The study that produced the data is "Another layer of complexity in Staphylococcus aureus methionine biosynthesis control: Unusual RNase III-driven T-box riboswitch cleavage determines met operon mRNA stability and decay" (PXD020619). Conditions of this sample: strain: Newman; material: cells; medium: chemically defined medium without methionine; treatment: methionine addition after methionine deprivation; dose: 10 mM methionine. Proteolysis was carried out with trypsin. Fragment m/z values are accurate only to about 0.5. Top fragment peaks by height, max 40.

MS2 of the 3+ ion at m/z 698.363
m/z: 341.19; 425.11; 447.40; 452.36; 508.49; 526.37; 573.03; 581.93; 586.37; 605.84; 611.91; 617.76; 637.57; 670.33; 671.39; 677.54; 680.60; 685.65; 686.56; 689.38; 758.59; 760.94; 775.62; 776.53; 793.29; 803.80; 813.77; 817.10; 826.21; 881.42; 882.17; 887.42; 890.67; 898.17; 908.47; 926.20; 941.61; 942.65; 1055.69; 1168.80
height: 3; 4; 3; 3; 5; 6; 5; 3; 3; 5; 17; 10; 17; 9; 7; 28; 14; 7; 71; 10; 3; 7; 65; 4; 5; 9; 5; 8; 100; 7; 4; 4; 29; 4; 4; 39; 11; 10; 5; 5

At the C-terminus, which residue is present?
K, lysine.

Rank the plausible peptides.
ELAETYIEQLKNTINADK, almost certain

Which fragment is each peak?
y14²⁺ at 826.21 | y13²⁺ or y7 at 775.62 | y16²⁺ at 926.20 | y15²⁺ at 890.67 | y11²⁺ at 637.57 | y16-H2O³⁺ at 611.91 | y16³⁺ at 617.76 | b6-H2O at 689.38 | y14-H2O²⁺ at 817.10 | b5-H2O at 526.37 | y10²⁺ at 573.03 | b4-H2O at 425.11 | y8²⁺ at 452.36 | y4 at 447.40